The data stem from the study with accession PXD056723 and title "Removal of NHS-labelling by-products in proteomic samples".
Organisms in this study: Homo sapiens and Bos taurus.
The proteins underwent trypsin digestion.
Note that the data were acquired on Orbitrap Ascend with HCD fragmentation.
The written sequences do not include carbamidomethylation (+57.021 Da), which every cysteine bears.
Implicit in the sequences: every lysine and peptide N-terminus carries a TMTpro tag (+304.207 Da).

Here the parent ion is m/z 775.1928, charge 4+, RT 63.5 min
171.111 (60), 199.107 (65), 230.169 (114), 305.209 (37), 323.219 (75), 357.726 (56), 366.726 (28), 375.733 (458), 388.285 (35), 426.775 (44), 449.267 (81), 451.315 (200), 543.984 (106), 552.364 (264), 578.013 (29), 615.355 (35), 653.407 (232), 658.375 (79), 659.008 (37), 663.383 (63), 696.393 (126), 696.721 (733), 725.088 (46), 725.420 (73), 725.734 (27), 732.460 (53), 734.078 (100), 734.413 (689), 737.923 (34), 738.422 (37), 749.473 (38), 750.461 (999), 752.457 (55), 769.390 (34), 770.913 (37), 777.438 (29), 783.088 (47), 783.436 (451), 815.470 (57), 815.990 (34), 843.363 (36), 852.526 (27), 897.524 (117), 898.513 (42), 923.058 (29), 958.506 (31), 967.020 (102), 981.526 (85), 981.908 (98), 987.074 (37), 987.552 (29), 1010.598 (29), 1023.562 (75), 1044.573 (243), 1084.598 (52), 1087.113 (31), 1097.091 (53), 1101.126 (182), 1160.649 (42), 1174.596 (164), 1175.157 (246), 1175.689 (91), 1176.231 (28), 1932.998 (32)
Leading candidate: KDEKTDTLEDLFPTTK
Probability: 0.99
Alternatives: none in contention
Modified residues: only the fixed ones
Chemical formula: C114[13C]28H233N23[15N]8O43
Precursor error: -9.0 ppm
Backbone bonds with an ion: 10 of 15
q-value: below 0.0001
Source protein: X-ray repair cross-complementing protein 5 (XRCC5, P13010)
Residues: 466-481
Species: Homo sapiens
Precursor neutral mass: 3096.742 Da
Matched peaks:
451.315,y1 +K
552.364,y2 +T
653.407,y3 +T
750.461,y4 +P
375.733,y4^2
897.524,y5 +F
449.267,y5^2
1010.598,y6 +L
852.526,b2 +KD
426.775,b2^2
815.470,b6^2
543.984,b6^3
615.355,b8^3 +TL
987.074,b9^2 +E
658.375,b9^3
1044.573,b10^2 +D
696.721,b10^3
1101.126,b11^2 +L
734.413,b11^3
783.436,b12^3 +F
732.460,y4-H2O
366.726,y4-H2O^2
171.111,PT-CO internal
199.107,PT internal
305.209,whole tag